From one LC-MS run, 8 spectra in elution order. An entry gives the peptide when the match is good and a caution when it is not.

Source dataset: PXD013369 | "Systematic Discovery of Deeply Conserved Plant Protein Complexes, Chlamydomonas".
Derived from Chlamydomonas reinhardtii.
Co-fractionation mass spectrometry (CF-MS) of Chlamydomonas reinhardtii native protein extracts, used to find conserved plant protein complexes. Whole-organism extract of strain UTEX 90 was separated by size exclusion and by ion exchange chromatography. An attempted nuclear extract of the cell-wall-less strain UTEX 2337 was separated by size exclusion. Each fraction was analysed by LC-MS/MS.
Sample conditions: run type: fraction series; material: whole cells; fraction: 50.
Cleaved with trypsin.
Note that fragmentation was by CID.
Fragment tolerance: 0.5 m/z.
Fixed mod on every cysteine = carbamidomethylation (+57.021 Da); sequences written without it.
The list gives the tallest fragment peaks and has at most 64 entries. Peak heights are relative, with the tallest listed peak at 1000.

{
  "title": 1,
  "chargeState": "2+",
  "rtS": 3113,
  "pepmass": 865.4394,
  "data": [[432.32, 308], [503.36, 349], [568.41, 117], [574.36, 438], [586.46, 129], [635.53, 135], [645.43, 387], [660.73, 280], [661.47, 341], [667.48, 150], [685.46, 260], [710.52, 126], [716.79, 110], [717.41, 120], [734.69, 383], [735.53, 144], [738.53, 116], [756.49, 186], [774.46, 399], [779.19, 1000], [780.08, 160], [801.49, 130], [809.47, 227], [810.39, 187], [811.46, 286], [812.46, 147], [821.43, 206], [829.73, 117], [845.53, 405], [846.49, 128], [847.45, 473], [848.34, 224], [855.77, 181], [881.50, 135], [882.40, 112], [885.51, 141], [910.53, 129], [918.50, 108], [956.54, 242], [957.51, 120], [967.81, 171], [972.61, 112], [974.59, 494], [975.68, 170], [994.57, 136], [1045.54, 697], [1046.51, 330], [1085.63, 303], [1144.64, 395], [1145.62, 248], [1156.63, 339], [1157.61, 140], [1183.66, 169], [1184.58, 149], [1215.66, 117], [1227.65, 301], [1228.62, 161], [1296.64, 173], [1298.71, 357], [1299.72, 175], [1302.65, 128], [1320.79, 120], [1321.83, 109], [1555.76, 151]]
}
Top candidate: AAALTSAVAEAEAAADAAR
Estimated probability: 0.99
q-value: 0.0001 | Taxon: Chlamydomonas reinhardtii | Precursor neutral mass: 1728.864 Da
Marked peaks: y11 at 1045.54 | y10 at 974.59 | y6 at 574.36 | y9 at 845.53 | y8 at 774.46 | y12 at 1144.64 | y7 at 645.43 | b15 at 1298.71 | y5 at 503.36 | b13 at 1156.63 | y11 isotope at 1046.51 | y4 at 432.32 | b12 at 1085.63 | b14 at 1227.65 | b8 at 685.46 | y12 isotope at 1145.62 | b11 at 956.54 | b9 at 756.49 | b15 isotope at 1299.72 | y10 isotope at 975.68 | b14 isotope at 1228.62 | b18 at 1555.76 | b8-H2O at 667.48 | b10 at 885.51 | b13 isotope at 1157.61 | b7 at 586.46 | y9 isotope at 846.49 | y14 at 1302.65 | y13 at 1215.66 | b7-H2O at 568.41 | b9-H2O at 738.53

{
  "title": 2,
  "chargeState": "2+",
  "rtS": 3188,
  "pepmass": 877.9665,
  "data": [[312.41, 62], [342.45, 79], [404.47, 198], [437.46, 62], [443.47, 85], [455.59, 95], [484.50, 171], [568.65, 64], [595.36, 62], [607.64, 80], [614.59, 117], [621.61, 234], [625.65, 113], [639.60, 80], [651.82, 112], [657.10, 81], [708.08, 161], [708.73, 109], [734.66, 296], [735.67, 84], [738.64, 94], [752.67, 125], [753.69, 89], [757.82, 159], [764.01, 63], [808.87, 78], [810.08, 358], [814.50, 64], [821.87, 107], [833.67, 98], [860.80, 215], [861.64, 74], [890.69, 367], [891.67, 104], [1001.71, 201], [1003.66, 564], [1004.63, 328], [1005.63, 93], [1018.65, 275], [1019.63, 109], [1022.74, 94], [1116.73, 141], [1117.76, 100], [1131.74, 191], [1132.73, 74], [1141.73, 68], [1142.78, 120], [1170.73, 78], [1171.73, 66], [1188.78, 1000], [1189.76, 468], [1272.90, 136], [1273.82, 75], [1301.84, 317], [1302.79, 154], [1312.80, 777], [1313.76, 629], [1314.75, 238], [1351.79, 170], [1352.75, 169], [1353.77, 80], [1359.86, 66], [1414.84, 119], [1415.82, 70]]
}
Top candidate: LPTMPVLPYEPIPCK
Estimated probability: 0.99
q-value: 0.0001 | Taxon: Chlamydomonas reinhardtii | Precursor neutral mass: 1753.918 Da
Marked peaks: y11 at 1312.80 | y11 isotope at 1313.76 | y8 at 1003.66 | y8 isotope at 1004.63 | b6-H2O at 621.61 | y3 at 404.47 | b12 at 1351.79 | b12 isotope at 1352.75 | y9 at 1116.73 | b7 at 752.67 | y5 at 614.59 | y9 isotope at 1117.76 | b4 at 443.47 | y11^2+ at 657.10 | b6 at 639.60 | b10 at 1141.73 | y13-H2O^2+ at 764.01 | b3 at 312.41

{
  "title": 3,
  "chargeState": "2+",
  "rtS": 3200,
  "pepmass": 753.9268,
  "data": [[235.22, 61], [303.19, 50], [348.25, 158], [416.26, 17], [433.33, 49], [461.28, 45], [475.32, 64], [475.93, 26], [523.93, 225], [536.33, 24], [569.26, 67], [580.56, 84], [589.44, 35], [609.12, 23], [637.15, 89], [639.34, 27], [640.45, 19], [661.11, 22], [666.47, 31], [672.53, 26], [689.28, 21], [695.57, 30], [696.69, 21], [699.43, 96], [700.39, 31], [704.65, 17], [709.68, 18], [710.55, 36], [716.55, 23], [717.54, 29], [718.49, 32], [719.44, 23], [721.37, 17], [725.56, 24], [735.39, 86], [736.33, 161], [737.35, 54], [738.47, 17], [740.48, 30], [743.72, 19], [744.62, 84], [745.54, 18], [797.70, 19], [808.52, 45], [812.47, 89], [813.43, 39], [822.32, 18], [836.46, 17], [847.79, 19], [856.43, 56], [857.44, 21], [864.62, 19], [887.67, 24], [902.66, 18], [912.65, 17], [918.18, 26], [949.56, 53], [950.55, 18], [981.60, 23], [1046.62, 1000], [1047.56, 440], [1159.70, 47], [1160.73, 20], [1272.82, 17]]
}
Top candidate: YALLPHIYTLFR
Estimated probability: 0.99
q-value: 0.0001 | Taxon: Chlamydomonas reinhardtii | Precursor neutral mass: 1505.839 Da
Marked peaks: y8 at 1046.62 | y8 isotope at 1047.56 | y8^2+ at 523.93 | b3 at 348.25 | y5 at 699.43 | y10^2+ at 637.15 | y6 at 812.47 | precursor-H2O^2+ at 744.62 | y9^2+ at 580.56 | y7^2+ at 475.32 | b2 at 235.22 | y7 at 949.56 | a4 at 433.33 | y9 at 1159.70 | b7 at 808.52 | b4 at 461.28 | y6 isotope at 813.43 | y5 isotope at 700.39 | b6 at 695.57 | y11^2+ at 672.53 | y4 at 536.33 | y9 isotope at 1160.73 | y7 isotope at 950.55

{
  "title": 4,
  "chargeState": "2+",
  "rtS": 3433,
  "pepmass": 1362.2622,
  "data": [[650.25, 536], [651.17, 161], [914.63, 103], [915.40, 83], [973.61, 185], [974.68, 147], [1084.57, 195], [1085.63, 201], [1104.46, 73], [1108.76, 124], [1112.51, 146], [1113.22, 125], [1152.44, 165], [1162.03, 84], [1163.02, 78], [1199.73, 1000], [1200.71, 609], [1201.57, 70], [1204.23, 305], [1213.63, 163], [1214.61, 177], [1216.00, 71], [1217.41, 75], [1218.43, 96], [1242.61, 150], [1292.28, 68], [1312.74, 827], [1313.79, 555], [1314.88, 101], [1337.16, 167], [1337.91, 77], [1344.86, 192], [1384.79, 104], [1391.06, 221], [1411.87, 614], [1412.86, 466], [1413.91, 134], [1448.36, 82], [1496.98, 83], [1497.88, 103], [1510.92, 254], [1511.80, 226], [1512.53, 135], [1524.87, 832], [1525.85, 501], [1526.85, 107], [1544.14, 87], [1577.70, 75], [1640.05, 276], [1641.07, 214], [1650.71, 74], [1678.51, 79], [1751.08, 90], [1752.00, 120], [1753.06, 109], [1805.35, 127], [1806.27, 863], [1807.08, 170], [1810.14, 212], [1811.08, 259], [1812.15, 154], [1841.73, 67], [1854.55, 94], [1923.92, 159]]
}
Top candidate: YGSLHGSVLGLEVVLPEPLLPPPPSR
Estimated probability: 0.90
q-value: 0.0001 | Taxon: Chlamydomonas reinhardtii | Precursor neutral mass: 2722.510 Da
Marked peaks: y11 at 1199.73 | b15 at 1524.87 | b13 or y12 at 1312.74 | y13 at 1411.87 | y11 isotope at 1200.71 | y6 at 650.25 | b15 isotope at 1525.85 | y13 isotope at 1412.86 | y15 at 1640.05 | y17 isotope at 1811.08 | y14 at 1510.92 | y14 isotope at 1511.80 | y15 isotope at 1641.07 | y17 at 1810.14 | y10-NH3 at 1085.63 | b11 at 1084.57 | y9 at 973.61 | y22^2+ at 1152.44 | b12 at 1213.63 | y6 isotope at 651.17 | y9 isotope at 974.68 | b17 isotope at 1752.00 | y16 at 1753.06 | b9 at 914.63 | b17 at 1751.08

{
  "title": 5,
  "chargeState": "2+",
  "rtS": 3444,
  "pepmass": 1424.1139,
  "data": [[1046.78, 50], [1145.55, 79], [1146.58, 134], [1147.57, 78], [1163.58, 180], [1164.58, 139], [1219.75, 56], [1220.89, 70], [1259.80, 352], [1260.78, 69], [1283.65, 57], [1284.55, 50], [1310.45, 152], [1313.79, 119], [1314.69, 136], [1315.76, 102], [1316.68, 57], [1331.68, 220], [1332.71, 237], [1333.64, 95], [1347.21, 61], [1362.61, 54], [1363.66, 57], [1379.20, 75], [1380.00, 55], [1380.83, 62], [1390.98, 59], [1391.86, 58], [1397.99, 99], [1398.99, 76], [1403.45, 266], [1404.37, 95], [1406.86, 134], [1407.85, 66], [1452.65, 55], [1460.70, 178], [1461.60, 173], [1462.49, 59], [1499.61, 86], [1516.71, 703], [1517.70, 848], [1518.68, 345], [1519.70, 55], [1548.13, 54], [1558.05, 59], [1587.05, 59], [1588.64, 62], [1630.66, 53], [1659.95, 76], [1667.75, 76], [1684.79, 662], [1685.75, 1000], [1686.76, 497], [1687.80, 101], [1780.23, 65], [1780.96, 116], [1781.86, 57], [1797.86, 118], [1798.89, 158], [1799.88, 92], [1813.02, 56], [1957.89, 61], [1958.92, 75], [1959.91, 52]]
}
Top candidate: NDTPLSDFCLPAPGGSCYGNLFDDSK
Estimated probability: 0.60
Not ruled out: other (confidence 0.40)
Precursor neutral mass: 2846.213 Da
Marked peaks: y14 at 1516.71 | y16 at 1684.79 | b12 at 1331.68 | b10 at 1163.58 | y17 isotope at 1798.89 | b10 isotope at 1164.58 | b12-NH3 at 1314.69 | b10-NH3 at 1146.58 | b12-H2O at 1313.79 | y17 at 1797.86 | b12-NH3 isotope at 1315.76 | y14-NH3 at 1499.61 | b10-H2O at 1145.55 | b10-NH3 isotope at 1147.57 | y16-NH3 at 1667.75 | y18 isotope at 1958.92 | y18 at 1957.89 | y12 isotope at 1363.66 | y12 at 1362.61

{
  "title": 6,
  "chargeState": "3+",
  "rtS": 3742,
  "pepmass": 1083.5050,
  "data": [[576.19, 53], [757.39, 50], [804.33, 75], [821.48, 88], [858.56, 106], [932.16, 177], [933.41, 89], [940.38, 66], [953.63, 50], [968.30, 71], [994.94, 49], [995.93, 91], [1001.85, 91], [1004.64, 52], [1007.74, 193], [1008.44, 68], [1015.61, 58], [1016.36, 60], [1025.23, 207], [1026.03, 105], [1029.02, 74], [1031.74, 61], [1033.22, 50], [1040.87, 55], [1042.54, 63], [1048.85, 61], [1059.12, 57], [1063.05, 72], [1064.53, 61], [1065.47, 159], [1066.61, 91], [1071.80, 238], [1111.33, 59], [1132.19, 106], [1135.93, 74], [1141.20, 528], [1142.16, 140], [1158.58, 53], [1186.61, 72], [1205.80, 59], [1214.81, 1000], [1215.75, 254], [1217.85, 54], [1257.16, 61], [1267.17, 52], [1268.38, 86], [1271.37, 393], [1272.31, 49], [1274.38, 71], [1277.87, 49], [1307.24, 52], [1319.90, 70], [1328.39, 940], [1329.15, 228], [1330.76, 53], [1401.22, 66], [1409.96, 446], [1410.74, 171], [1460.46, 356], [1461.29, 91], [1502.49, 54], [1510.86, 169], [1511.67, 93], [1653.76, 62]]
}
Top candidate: DLTTYNLFMTWFSDFAMNYGHHPAIQK
Estimated probability: 0.90
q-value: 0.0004 | Taxon: Chlamydomonas reinhardtii | Precursor neutral mass: 3247.493 Da
Marked peaks: y20^2+ at 1214.81 | y22^2+ at 1328.39 | y19^2+ at 1141.20 | y23^2+ at 1409.96 | y21^2+ at 1271.37 | y24^2+ at 1460.46 | y17^2+ at 1025.23 | y25^3+ at 1007.74 | y16^2+ at 932.16 | y25^2+ at 1510.86 | y15^2+ at 858.56 | y19-H2O^2+ at 1132.19 | b15-H2O^2+ or b15-NH3^2+ at 933.41 | b7 at 821.48 | b5-H2O at 576.19 | y13^2+ at 757.39

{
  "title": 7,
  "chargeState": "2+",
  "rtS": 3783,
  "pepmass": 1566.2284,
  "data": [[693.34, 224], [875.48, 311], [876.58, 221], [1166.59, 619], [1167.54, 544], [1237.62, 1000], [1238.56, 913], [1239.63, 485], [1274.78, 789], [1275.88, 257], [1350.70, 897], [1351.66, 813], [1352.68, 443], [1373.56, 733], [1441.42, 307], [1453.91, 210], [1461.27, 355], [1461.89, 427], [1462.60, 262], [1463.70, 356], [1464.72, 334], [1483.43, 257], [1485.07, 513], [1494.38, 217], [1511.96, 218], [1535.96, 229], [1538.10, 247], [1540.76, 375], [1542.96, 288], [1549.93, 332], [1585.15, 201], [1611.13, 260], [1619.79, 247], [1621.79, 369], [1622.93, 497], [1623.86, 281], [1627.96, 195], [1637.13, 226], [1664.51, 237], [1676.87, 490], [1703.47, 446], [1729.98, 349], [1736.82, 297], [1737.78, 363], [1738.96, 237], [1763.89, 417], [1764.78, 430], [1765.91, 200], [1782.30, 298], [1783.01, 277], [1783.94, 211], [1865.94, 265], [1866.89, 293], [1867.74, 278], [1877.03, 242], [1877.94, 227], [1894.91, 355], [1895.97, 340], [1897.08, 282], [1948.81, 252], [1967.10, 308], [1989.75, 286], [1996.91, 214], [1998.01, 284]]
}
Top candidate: DVISELFAPYMEDGTIIAGTDSITCNGNK
Estimated probability: 0.90
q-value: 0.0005 | Precursor neutral mass: 3130.442 Da
Marked peaks: y12 at 1237.62 | y12 isotope at 1238.56 | y13 at 1350.70 | y13 isotope at 1351.66 | y11 at 1166.59 | y11 isotope at 1167.54 | b16-H2O isotope at 1764.78 | b16-H2O at 1763.89 | y16 at 1621.79 | y17 isotope at 1737.78 | y14 at 1463.70 | b17 at 1894.91 | b17 isotope at 1895.97 | y14 isotope at 1464.72 | b8 at 875.48 | y17 at 1736.82 | y18 isotope at 1866.89 | y19 isotope at 1998.01 | y18 at 1865.94 | b17-H2O at 1877.03 | b17-H2O isotope at 1877.94 | y6 at 693.34 | b8 isotope at 876.58 | y19 at 1996.91

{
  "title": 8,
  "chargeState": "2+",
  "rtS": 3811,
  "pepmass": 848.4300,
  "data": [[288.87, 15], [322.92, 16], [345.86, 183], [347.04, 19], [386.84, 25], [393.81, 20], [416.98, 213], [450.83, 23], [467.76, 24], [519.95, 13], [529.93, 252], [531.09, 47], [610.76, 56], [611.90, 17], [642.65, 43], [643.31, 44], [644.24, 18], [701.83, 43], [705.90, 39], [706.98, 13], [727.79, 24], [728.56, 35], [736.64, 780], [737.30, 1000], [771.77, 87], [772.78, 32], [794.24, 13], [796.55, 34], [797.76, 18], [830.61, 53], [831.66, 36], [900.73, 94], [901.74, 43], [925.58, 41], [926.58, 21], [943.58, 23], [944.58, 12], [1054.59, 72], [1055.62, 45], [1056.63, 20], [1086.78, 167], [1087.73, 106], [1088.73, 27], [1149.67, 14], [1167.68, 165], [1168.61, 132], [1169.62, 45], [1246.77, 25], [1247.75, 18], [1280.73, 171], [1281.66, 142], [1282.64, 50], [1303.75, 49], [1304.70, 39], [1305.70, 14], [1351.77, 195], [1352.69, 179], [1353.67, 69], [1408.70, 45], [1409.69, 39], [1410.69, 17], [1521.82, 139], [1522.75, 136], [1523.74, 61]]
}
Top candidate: (pyro)-QLPAGCWEEILAGLR
Estimated probability: 0.99
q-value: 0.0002 | Taxon: Chlamydomonas reinhardtii | Precursor neutral mass: 1694.845 Da
Marked peaks: y13^2+ at 736.64 | b12 at 1351.77 | b12 isotope at 1352.69 | b11 at 1280.73 | y9 at 1086.78 | b10 at 1167.68 | b11 isotope at 1281.66 | b14 at 1521.82 | b14 isotope at 1522.75 | b10 isotope at 1168.61 | y9 isotope at 1087.73 | y8 at 900.73 | y7 at 771.77 | b9 at 1054.59 | y11 at 1303.75 | b13 at 1408.70 | b9 isotope at 1055.62 | y8 isotope at 901.74 | y6 at 642.65 | b8 at 925.58 | y11 isotope at 1304.70 | b13 isotope at 1409.69 | b7 at 796.55 | y7 isotope at 772.78 | y10 at 1246.77 | y8^2+ at 450.83 | b8 isotope at 926.58 | y10 isotope at 1247.75 | b10-H2O at 1149.67